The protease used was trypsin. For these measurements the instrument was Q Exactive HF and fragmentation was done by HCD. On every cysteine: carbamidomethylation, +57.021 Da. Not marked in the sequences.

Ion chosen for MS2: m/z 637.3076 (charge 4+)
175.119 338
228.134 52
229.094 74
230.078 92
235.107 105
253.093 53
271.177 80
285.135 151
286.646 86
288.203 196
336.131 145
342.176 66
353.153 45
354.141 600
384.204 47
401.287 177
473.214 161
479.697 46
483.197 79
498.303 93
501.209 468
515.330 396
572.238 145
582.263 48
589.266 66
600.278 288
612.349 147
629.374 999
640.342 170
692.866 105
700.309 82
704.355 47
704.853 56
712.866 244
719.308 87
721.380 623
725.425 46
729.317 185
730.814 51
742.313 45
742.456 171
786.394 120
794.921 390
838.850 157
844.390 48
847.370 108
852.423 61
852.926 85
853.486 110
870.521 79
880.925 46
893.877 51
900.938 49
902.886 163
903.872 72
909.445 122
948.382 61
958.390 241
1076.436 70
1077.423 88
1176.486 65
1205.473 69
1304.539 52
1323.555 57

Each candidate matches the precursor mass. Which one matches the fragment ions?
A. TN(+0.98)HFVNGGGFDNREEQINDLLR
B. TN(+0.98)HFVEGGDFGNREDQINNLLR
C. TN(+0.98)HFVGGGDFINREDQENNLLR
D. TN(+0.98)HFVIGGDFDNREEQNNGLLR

Select B (TN(+0.98)HFVEGGDFGNREDQINNLLR). Matched b and y ion counts: 7 for A, 20 for B, 8 for C and 6 for D.

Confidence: 95%
Peaks accounted for: y1 (175.119) | y2 (288.203) | y3 (401.287) | y4 (515.330) | y5 (629.374) | y6 (742.456) | y7 (870.521) | y11++ (692.866) | y12++ (721.380) | y13++ (794.921) | y14++ (852.423) | y16++ (909.445) | b3 (354.141) | b4 (501.209) | b5 (600.278) | b6 (729.317) | b9 (958.390) | b9++ (479.697) | b15++ (838.850) | b16++ (902.886) | y2-NH3 (271.177) | y4-NH3 (498.303) | y5-NH3 (612.349) | y6-NH3 (725.425) | y7-NH3 (853.486) | y12-NH3++ (712.866) | y13-NH3++ (786.394) | y16-NH3++ (900.938) | b3-H2O (336.131) | b4-H2O (483.197) | b5-H2O (582.263) | b16-H2O++ (893.877) | a4 (473.214) | int. IN (228.134) | int. NN (229.094) | int. GGD (230.078) | int. N(+0.98)H (253.093) | int. HF (285.135) | int. INN (342.176) | int. HFV (384.204) | y14++ isotope (852.926)